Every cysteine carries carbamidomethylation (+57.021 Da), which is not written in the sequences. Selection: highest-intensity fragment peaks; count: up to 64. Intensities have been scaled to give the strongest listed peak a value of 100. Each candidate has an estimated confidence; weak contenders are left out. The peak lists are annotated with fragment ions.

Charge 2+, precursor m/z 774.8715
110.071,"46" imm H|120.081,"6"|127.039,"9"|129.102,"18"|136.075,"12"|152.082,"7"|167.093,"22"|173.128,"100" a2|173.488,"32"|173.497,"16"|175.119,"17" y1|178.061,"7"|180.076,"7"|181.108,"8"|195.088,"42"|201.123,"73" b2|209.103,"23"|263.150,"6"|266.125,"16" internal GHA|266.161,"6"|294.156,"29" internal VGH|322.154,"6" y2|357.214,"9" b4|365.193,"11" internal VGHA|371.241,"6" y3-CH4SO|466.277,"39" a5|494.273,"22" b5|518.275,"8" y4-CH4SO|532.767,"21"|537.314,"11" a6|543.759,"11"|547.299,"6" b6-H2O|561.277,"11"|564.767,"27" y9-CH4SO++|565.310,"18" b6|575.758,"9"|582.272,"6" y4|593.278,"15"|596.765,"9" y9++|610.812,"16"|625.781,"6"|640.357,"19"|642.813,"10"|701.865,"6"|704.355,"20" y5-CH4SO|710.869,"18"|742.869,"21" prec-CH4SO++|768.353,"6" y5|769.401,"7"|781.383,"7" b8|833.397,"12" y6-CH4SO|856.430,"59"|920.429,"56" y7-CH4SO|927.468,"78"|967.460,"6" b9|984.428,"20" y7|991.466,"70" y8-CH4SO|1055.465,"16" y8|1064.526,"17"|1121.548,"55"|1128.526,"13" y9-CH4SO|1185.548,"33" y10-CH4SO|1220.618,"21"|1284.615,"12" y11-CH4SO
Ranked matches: {"SIVGHASEWM[Oxidation]IM[Oxidation]R": 0.99}
Modified residues: oxidation on M10 and oxidation on M12; Chemical formula: C66H105N19O20S2; Calculated monoisotopic mass: 1547.7225 Da; Precursor error: +3.9 ppm; Bond coverage: 8 of 12; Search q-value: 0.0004; Observed mass: 1547.728 Da; Stretches of unproven order: S1-I2, V3-G4, S7-E8, M10-I11

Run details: The digestion used trypsin. Mass spectrometer Orbitrap Fusion, fragmentation HCD.